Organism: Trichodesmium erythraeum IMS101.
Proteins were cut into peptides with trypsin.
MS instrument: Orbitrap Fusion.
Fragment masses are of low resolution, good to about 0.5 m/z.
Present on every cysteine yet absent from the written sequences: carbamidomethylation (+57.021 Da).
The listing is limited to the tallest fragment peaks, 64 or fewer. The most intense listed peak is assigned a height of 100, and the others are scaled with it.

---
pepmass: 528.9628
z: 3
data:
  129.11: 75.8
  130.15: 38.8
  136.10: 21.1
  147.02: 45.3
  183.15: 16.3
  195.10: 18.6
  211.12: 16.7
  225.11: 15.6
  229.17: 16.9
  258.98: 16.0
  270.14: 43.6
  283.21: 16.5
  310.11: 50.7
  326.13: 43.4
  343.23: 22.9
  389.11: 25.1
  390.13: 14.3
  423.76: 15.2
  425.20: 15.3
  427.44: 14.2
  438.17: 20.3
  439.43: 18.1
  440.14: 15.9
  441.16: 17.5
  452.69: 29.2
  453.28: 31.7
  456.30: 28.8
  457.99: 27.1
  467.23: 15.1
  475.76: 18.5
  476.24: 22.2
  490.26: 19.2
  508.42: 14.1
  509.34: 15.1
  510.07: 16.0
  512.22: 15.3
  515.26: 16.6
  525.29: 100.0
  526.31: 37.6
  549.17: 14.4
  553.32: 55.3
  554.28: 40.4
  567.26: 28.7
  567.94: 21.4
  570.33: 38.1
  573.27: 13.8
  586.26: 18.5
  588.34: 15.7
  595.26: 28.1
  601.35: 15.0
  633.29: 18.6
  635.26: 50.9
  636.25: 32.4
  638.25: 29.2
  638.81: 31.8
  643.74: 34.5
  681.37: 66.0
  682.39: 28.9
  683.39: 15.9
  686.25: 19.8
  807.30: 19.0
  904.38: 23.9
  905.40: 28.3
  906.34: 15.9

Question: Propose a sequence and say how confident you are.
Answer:
* RVSPIKPGDPIDYK [0.99]

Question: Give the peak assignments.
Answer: y1 147.02, y2 310.11, y3 425.20, y5 635.26, y7 807.30, y8 904.38, y8^2 452.69, y10^2 573.27, b3 343.23, b4 440.14, b5 553.32, b6 681.37, b9^2 476.24, b12^2 638.81, b3-NH3 326.13, b10-H2O^2 515.26, Imm-Y 136.10, b6 isotope 682.39

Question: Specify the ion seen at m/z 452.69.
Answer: The peak at m/z 452.69 belongs to y8^2, i.e. the last 8 residues (PGDPIDYK), charge 2+.

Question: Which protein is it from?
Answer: Small ribosomal subunit protein bS18 (rpsR, Q10Y89), residues 8 to 21.

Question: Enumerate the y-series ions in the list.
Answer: y1, y2, y3, y5, y7, y8 and y10.